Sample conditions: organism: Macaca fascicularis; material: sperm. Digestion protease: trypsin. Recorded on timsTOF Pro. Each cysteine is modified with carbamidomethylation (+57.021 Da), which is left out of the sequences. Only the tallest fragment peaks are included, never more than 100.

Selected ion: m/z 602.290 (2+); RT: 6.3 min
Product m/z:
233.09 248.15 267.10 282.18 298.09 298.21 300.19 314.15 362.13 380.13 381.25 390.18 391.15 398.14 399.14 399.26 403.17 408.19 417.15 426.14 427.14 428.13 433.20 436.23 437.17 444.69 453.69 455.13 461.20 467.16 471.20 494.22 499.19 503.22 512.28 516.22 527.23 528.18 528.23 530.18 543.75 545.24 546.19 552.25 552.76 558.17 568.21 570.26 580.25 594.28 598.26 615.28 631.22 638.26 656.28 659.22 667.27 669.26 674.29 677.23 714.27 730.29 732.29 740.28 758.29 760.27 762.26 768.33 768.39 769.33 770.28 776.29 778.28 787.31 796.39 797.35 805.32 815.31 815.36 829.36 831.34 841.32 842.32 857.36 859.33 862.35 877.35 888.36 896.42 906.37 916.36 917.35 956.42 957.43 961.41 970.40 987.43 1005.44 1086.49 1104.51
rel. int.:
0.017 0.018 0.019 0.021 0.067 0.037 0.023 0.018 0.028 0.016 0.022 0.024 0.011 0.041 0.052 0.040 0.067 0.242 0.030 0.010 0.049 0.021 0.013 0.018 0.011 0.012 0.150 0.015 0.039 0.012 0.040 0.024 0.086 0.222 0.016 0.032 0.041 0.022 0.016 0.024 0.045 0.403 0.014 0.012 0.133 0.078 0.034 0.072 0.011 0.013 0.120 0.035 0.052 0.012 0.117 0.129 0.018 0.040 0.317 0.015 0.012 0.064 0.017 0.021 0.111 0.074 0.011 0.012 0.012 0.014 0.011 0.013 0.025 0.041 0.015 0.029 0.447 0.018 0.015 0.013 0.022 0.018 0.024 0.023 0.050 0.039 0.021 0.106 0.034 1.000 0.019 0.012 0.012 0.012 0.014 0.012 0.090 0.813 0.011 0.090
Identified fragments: 248.15 (y2+ +TK), 408.19 (y3+ +C), 545.24 (y4+ +H), 674.29 (y5+ +Q[+0.9840]), 805.32 (y6+ +M), 403.17 (y6++), 906.37 (y7+ +T), 453.69 (y7++), 1005.44 (y8+ +V), 503.22 (y8++), 1104.51 (y9+ +V), 552.76 (y9++), 298.21 (b3+ +VVV), 399.26 (b4+ +T), 796.39 (b7+ +MQ[+0.9840]H), 956.42 (b8+ +C), 390.18 (y3-H2O+), 527.23 (y4-H2O+), 656.28 (y5-H2O+), 787.31 (y6-H2O+), 888.36 (y7-H2O+), 444.69 (y7-H2O++), 987.43 (y8-H2O+), 494.22 (y8-H2O++), 1086.49 (y9-H2O+), 543.75 (y9-H2O++), 381.25 (b4-H2O+), 512.28 (b5-H2O+), 768.39 (a7+), 233.09 (internal TM), 267.10 (internal Q[+0.9840]H), 282.18 (internal VVT-H2O), 298.09 (internal HC), 300.19 (internal VVT), 362.13 (internal TMQ[+0.9840]), 398.14 (internal MQ[+0.9840]H), 399.14 (internal HCT), 427.14 (internal Q[+0.9840]HC), 461.20 (internal VTMQ[+0.9840]), 499.19 (internal TMQ[+0.9840]H), 528.18 (internal Q[+0.9840]HCT), 558.17 (internal MQ[+0.9840]HC), 957.43 (b8+ iso1)
What it could be:
1) VVVTMQ[+0.9840]HCTK [0.99]
Formula: C50H86N14O16S2; Intensity explained: 76%; Backbone bonds with an ion: 8 of 9; Neutral mass: 1202.565 Da; Order not shown by the fragments: T9-K10